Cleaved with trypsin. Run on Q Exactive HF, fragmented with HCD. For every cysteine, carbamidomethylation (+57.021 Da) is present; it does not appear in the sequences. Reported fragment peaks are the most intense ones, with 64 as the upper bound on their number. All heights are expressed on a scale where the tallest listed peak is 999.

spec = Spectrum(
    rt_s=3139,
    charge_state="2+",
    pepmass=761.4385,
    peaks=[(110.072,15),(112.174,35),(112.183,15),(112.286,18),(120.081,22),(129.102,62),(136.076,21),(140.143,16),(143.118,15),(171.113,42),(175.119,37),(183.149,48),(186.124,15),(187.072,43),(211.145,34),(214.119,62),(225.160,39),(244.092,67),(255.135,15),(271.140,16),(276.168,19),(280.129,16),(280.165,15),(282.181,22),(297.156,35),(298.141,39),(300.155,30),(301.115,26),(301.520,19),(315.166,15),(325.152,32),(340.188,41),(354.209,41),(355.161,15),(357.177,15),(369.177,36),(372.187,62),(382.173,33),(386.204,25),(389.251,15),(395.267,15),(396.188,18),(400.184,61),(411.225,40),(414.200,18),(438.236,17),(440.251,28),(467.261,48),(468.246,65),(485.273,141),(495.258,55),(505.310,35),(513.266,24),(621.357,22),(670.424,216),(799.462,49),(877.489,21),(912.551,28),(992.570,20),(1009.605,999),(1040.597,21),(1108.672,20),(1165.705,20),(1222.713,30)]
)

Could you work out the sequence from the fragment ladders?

The precursor's neutral mass is 1520.862 Da, given m/z 761.4385 and charge 2+.

y ladder as read from the C-terminus, with water plus a proton (19.018) as the base:
y1 175.119: +156.101 = R
y2 276.168: +101.049 = T
y3 389.251: +113.083 = L/I
y ion 670.424: +281.173 = an open gap
y ion 799.462: +129.038 = E
y ion 912.551: +113.089 = L/I
y ion 1009.605: +97.054 = P
y ion 1108.672: +99.067 = V
y ion 1165.705: +57.033 = G
y ion 1222.713: +57.008 = G
From the last y ion to the whole peptide (MH+): 299.16 = perhaps L/I + W (order unknown)

Starting from a proton (1.007), the b series reads from the N-terminus:
b2 171.113: +170.106 = perhaps A + V, or G + L/I (order unknown)
b3 300.155: +129.042 = E
b4 357.177: +57.022 = G
b5 414.200: +57.023 = G
b6 513.266: +99.066 = V

Sequence with mass gaps: {170.106}EGGVPLE{281.173}LTR. Each L may be isoleucine.

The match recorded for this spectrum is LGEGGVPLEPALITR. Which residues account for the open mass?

170.106 Da is LG, whose residues add up to 170.106.
281.173 Da is PAL, whose residues add up to 281.174.
Calculated mass 1520.856 Da; observed 1520.862 Da.

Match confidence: firm
Ions assigned:
- y9, 1009.605
- y6, 670.424
- a6, 485.273
- internal GEG, 244.092
- internal GGV, 214.119
- b6-18, 495.258
- y7, 799.462
- internal PL-28, 183.149
- internal GE, 187.072
- b2, 171.113
- internal PLE, 340.188
- internal LEPA, 411.225
- internal EPA, 298.141
- y1, 175.119
- y9^2+, 505.310
- internal PL, 211.145
- b3, 300.155
- y12, 1222.713
- y8, 912.551
- internal GEGG, 301.115
- a5, 386.204
- b6, 513.266
- internal PLEPAL, 621.357
- internal PAL, 282.181
- y9-17, 992.570
- y11, 1165.705
- y10, 1108.672
- y2, 276.168
- b5-18, 396.188
- b5, 414.200
- internal EPA-18, 280.129
- b4, 357.177
- y3, 389.251
- internal PALI, 395.267
- a2, 143.118